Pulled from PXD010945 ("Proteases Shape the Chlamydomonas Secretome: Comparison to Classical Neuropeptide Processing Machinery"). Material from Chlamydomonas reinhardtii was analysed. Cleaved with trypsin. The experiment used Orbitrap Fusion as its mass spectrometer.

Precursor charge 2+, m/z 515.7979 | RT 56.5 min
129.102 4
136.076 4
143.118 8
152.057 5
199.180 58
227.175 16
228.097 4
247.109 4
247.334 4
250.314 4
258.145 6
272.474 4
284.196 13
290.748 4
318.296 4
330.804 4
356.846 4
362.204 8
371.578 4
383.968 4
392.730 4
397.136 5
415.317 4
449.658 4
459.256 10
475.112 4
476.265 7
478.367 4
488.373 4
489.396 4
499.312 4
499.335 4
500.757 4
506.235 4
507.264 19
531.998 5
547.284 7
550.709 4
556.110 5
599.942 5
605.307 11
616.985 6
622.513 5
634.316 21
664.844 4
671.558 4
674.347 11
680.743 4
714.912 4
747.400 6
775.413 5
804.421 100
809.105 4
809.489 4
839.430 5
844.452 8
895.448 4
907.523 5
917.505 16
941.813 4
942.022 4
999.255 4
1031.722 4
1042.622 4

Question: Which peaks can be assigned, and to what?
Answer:
- 362.204: y3+
- 547.284: y5+
- 634.316: y6+
- 747.400: y7+
- 804.421: y8+
- 917.505: y9+
- 459.256: y9++
- 227.175: b2+
- 284.196: b3+
- 129.102: y1-H2O+
- 258.145: y2-NH3+
- 199.180: a2+

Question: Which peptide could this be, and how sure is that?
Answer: LLGLSNASQK
ID confidence: almost certain

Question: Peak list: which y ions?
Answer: y3, y5, y6, y7, y8 and y9.

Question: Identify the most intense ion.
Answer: The peak at m/z 804.421 comes from y8+, that is, the last 8 residues (GLSNASQK), charge 1+.

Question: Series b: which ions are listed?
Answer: b2 and b3.

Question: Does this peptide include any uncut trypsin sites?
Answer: The peptide contains none.